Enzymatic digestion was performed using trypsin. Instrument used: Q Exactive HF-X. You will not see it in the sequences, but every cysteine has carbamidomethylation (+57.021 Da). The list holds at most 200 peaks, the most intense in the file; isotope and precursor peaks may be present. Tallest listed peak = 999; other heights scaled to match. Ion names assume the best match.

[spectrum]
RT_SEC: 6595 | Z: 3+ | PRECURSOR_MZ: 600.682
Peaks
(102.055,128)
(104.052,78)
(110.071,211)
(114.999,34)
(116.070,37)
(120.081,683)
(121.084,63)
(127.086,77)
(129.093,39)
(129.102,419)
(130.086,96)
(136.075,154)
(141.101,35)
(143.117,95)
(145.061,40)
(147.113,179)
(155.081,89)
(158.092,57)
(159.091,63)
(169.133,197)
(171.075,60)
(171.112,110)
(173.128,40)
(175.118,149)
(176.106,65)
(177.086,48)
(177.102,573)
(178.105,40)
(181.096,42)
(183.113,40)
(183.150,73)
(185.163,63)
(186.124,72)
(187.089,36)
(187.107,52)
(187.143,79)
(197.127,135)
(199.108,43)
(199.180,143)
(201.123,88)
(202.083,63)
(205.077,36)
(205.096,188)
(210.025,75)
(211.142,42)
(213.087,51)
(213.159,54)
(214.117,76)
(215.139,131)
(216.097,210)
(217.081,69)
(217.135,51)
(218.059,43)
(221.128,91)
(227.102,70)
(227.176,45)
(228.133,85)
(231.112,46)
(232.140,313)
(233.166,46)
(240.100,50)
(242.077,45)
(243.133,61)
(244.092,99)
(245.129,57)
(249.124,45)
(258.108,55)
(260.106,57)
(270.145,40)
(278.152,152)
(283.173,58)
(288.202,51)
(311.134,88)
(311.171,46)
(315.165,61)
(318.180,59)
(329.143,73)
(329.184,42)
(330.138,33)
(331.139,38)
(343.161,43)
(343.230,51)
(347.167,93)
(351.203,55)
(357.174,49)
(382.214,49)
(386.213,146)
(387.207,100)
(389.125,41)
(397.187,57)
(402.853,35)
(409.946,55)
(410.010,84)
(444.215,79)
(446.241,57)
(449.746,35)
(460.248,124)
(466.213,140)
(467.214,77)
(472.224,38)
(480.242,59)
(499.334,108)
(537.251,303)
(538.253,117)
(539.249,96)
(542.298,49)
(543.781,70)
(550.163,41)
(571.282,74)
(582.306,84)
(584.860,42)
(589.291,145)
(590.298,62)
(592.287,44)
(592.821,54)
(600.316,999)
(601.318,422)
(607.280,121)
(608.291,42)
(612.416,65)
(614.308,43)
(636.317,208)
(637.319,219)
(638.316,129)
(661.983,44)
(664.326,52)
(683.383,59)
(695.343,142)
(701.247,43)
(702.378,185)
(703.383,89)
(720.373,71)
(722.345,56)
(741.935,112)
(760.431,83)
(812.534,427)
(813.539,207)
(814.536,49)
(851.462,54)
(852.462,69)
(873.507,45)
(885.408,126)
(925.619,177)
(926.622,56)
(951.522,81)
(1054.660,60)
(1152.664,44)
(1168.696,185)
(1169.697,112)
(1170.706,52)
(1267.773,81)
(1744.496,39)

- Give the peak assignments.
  {"147.113": "y1 +K", "343.230": "y3 +PV", "499.334": "y4 +R", "612.416": "y5 +I", "812.534": "y7 +SL", "925.619": "y8 +I", "1054.660": "y9 +E", "1168.696": "y10 +N", "584.860": "y10++", "1267.773": "y11 +V", "741.935": "y13++ +TN", "205.096": "b2 +GF", "318.180": "b3 +I", "129.102": "y1-H2O", "130.086": "y1-NH3", "187.089": "b2-H2O", "177.102": "a2", "311.171": "internal ITN-H2O", "315.165": "internal TNV", "329.184": "internal ITN", "343.161": "internal VNE", "357.174": "internal NEI", "102.055": "imm. E", "120.081": "imm. F", "121.084": "imm. F isotope", "178.105": "a2 isotope", "813.539": "y7 isotope", "814.536": "y7 2nd isotope", "926.622": "y8 isotope", "1169.697": "y10 isotope", "1170.706": "y10 2nd isotope"}

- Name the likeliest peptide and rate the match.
  GFITNVNEISLIRPVK - secure, 99%

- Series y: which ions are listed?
  y1, y3, y4, y5, y7, y8, y9, y10, y11 and y13.

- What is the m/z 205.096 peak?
  The m/z 205.096 peak is b2, meaning the first 2 residues (GF), charge 1+.

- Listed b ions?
  b2 and b3.

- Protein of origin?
  Methyltransferase domain-containing protein (DPMN_070114, A0A9D3Z0E0, Dreissena polymorpha), residues 250 to 265; the same sequence is also encoded elsewhere (other genes: 3).